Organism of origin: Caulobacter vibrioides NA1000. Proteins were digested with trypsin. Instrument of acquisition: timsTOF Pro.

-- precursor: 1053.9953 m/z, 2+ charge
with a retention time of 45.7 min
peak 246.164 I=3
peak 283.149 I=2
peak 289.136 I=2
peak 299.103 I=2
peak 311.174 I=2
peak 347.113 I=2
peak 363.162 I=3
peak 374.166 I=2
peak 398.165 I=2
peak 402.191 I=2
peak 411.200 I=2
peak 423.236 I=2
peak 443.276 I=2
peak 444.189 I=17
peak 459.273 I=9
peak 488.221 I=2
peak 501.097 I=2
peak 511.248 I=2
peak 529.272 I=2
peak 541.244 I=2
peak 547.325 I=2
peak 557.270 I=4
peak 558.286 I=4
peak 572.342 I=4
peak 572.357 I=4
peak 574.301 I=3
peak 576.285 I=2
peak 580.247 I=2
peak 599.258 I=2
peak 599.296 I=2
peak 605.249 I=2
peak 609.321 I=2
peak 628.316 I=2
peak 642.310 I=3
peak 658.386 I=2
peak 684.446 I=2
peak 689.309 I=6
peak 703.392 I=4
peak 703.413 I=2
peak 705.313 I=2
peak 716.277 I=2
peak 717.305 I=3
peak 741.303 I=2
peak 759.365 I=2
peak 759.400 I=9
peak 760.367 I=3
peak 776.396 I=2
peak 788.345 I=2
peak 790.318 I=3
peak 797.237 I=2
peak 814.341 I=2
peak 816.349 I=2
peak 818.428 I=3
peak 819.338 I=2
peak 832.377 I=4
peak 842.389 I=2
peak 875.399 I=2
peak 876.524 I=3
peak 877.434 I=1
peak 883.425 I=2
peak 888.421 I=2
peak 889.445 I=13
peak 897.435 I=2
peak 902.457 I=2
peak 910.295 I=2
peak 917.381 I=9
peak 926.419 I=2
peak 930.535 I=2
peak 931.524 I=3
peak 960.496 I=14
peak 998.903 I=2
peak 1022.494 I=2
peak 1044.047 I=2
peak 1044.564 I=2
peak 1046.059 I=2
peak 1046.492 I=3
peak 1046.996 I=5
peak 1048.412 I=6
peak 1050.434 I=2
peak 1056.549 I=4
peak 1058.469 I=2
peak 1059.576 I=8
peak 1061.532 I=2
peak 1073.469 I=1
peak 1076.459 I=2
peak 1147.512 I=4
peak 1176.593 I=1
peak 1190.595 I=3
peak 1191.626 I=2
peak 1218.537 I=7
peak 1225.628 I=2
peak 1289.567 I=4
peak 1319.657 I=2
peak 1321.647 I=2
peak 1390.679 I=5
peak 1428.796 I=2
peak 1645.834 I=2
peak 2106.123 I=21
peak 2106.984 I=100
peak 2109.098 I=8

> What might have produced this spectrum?
WEQLC(+57.02)AEMVAADMINVAR (confidence 0.99)

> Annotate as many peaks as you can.
444.189 [b3]; 459.273 [y4]; 557.270 [b4]; 572.357 [y5]; 689.309 [a5]; 703.392 [y6]; 717.305 [b5]; 788.345 [b6]; 818.428 [y7]; 889.445 [y8]; 917.381 [b7]; 960.496 [y9]; 1048.412 [b8]; 1059.576 [y10]; 1147.512 [b9]; 1190.595 [y11]; 1218.537 [b10]; 1289.567 [b11]; 1319.657 [y12]; 1390.679 [y13]; 2106.984 [precursor]

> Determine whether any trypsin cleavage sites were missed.
Missed cleavages: none.

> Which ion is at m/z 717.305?
Peak m/z 717.305 -> b5: the first 5 residues (WEQLC), charge 1+.

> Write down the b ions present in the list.
b3, b4, b5, b6, b7, b8, b9, b10 and b11.

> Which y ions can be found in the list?
y4, y5, y6, y7, y8, y9, y10, y11, y12 and y13.